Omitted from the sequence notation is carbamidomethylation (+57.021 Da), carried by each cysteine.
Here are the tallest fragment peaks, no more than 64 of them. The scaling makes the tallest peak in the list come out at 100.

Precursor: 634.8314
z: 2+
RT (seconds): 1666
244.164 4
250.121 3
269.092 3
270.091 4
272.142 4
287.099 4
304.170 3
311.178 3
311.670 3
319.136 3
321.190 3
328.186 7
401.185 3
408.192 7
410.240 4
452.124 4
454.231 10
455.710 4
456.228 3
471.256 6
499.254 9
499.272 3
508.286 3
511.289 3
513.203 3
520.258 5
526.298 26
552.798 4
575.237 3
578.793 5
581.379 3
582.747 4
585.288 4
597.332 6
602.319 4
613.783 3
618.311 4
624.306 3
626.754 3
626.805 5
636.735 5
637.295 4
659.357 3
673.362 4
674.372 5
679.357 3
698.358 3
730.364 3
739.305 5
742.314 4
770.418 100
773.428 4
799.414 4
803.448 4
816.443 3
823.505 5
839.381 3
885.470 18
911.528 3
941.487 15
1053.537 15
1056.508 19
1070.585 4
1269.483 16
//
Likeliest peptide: LVDGNPFPNAPK (high)
PTMs: none
Chemical formula: C58H89N15O17
Calculated mass: 1267.6561 Da
Precursor mass error: -6.2 ppm
Bonds covered: 6 of 11
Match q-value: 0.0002
Organism: Caulobacter vibrioides
Cleavage: one end was not made by the enzyme
Order not fixed by the main ion series: L1-V2, G4-N5, P8-A10, P11-K12
Peaks accounted for:
244.164  y2
287.099  internal-DGN
328.186  b3
471.256  a5
499.254  b5
526.298  y5
673.362  y6
770.418  y7
941.487  y9
1056.508  y10

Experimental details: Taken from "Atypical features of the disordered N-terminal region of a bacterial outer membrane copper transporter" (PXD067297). The material is from Caulobacter vibrioides NA1000. Peptides were generated by digestion with trypsin. The instrument in this experiment was timsTOF Pro.